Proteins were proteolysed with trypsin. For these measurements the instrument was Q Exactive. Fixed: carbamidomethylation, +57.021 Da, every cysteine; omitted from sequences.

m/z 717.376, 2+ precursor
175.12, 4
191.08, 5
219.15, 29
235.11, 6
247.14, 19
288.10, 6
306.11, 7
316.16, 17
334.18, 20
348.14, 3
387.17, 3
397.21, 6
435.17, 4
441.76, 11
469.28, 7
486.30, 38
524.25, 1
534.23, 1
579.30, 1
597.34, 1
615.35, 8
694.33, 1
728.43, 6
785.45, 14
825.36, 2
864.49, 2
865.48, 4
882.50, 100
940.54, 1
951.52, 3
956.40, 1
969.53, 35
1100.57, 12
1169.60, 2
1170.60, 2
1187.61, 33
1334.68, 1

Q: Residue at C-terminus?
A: Arginine (R).

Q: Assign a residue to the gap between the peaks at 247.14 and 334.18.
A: Spacing 87.04 -> serine (S), residue mass 87.03.

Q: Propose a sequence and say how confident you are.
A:
1. VFSMSPGLEPLTR [99%]

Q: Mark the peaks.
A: 175.12 = y1 +R; 486.30 = y4 +PLT; 615.35 = y5 +E; 728.43 = y6 +L; 785.45 = y7 +G; 882.50 = y8 +P; 441.76 = y8 2+; 969.53 = y9 +S; 1100.57 = y10 +M; 1187.61 = y11 +S; 1334.68 = y12 +F; 247.14 = b2 +VF; 334.18 = b3 +S; 469.28 = y4-NH3; 597.34 = y5-H2O; 864.49 = y8-H2O; 865.48 = y8-NH3; 951.52 = y9-H2O; 1169.60 = y11-H2O; 316.16 = b3-H2O; 534.23 = b5-H2O; 219.15 = a2; 235.11 = internal FS; 288.10 = internal SMS-H2O; 306.11 = internal SMS; 397.21 = internal PGLE; 1170.60 = y11-H2O isotope
Likely also present: FENSMMDMGFPK [z=2] - 579.30 = y5; 694.33 = y6; 825.36 = y7; 956.40 = y8